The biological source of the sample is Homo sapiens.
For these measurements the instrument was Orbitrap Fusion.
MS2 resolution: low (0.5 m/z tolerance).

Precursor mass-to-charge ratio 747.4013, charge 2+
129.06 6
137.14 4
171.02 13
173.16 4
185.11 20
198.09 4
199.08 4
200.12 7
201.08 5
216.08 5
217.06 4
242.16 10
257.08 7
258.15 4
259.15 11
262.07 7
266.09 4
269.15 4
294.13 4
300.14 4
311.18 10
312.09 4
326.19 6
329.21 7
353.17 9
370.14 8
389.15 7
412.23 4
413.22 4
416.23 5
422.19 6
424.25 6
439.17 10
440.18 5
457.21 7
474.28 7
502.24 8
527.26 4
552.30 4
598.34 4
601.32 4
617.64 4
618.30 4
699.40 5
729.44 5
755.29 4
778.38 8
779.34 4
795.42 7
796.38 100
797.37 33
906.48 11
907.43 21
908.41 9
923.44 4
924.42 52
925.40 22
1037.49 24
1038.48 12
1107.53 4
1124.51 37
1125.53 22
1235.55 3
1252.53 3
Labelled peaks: y1 +R[Label:13C(6)15N(4)] 185.11, y2 +D 300.14, y3 +L 413.22, y4 +N 527.26, y5 +A 598.34, y6 +T 699.40, y7 +P 796.38, y8 +Q 924.42, y9 +I 1037.49, y10 +S 1124.51, y11 +Q 1252.53, b2 +LG 171.02, b3 +A 242.16, b4 +Q 370.14, b5 +S 457.21, b8 +IQP 795.42, y8-H2O 906.48, y8-NH3 907.43, y10-NH3 1107.53, y11-NH3 1235.55, b4-NH3 353.17, b5-H2O 439.17, b6-H2O 552.30, b8-NH3 or y7-H2O 778.38, y7 M+1 797.37, y8-NH3 M+1 908.41, y8 M+1 925.40, y9 M+1 1038.48, y10 M+1 1125.53
Candidate peptides:
* LGAQSIQPTANLDR[Label:13C(6)15N(4)] (confident)
Mods: a heavy SILAC label on R14
Monoisotopic mass: 1492.7873 Da
Precursor error: +0.5 ppm
Share of listed intensity explained: 71%
Protein match: Protein-tyrosine kinase 2-beta (PTK2B, Q14289)
Residues: 862-875
Measured neutral mass: 1492.788 Da
Order not shown by the fragments: L1-G2